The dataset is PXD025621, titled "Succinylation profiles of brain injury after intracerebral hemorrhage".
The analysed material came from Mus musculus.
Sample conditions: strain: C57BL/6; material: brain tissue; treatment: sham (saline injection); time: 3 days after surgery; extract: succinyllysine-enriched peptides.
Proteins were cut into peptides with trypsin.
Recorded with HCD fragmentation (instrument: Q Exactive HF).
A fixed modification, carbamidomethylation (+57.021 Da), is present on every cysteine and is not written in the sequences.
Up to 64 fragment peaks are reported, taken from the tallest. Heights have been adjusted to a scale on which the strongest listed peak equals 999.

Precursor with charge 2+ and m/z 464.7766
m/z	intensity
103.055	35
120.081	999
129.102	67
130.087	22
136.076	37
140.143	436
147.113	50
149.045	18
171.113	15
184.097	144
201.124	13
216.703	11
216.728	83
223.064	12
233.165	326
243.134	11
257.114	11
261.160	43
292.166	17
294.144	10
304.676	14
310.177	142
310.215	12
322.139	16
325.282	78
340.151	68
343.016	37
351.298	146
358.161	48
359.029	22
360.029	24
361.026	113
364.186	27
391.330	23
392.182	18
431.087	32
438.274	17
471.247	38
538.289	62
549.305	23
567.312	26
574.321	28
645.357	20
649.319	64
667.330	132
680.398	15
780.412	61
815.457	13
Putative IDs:
1. LGLAGAK[+100.0160]AK [possible, 40%]
Precursor neutral mass: 927.539 Da
Explained peaks: y1 at 147.113, y5 at 574.321, y6 at 645.357, y8 at 815.457, b2 at 171.113, y1-H2O at 129.102, y1-NH3 at 130.087, y2-NH3 at 201.124